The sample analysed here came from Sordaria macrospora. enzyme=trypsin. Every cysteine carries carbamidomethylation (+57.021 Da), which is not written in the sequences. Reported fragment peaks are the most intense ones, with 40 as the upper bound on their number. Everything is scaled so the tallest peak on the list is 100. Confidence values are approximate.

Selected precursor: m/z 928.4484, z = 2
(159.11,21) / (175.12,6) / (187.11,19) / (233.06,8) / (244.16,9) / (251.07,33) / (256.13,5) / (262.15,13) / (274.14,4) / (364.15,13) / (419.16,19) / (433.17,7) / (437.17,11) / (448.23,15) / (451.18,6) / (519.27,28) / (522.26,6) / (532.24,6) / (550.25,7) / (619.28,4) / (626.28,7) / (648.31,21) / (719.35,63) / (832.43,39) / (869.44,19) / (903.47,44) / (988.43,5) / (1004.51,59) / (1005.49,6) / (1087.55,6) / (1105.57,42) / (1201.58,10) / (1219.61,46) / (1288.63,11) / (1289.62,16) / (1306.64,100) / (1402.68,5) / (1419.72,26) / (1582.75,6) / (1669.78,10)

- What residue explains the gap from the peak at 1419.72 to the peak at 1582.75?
  Gap of 163.03 observed, consistent with residue mass 163.03 for methionine (M) with dioxidation.

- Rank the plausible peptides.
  {"SVSM(diox)LSNTTAIAEAWSR": "90%"}

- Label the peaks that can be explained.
  y1 +R 175.12
y2 +S 262.15
y3 +W 448.23
y4 +A 519.27
y5 +E 648.31
y6 +A 719.35
y7 +I 832.43
y8 +A 903.47
y9 +T 1004.51
y10 +T 1105.57
y11 +N 1219.61
y12 +S 1306.64
y13 +L 1419.72
y14 +M(diox) 1582.75
y15 +S 1669.78
b2 +SV 187.11
b3 +S 274.14
b4 +M(diox) 437.17
b5 +L 550.25
y10-H2O 1087.55
y11-H2O 1201.58
y12-H2O 1288.63
y12-NH3 1289.62
y13-NH3 1402.68
b3-H2O 256.13
b4-H2O 419.16
b5-H2O 532.24
b6-H2O 619.28
a2 159.11
a5 522.26
int SM(diox)-H2O 233.06
int SM(diox) 251.07
int SM(diox)L 364.15
int SM(diox)LS 451.18

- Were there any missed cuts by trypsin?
  No site was missed.